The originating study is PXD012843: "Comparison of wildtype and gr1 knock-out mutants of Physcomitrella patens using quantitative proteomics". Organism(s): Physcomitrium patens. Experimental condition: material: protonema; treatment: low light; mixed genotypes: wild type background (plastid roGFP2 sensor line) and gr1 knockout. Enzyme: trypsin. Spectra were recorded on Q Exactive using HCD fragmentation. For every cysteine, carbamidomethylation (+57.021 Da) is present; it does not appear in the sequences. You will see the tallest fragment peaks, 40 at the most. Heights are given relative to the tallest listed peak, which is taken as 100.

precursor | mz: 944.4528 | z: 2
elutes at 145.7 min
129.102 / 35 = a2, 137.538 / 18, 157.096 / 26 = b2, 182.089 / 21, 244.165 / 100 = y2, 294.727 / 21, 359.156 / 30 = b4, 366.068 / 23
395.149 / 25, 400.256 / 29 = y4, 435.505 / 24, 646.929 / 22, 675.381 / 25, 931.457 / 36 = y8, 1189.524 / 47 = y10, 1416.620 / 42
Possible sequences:
1) GVDSLNIEENCAWGVPK 90%
Chemical formula: C81H126N22O28S
Calculated monoisotopic mass: 1886.8833 Da
Precursor mass error: +4.1 ppm
Intensity explained: 58%
Bonds covered: 6 of 16
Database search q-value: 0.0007
Protein: Peptidase C1A papain C-terminal domain-containing protein (LOC112282901, A0A2K1KJT1)
Protein positions: 319-335
Species: Physcomitrium patens
Measured neutral mass: 1886.891 Da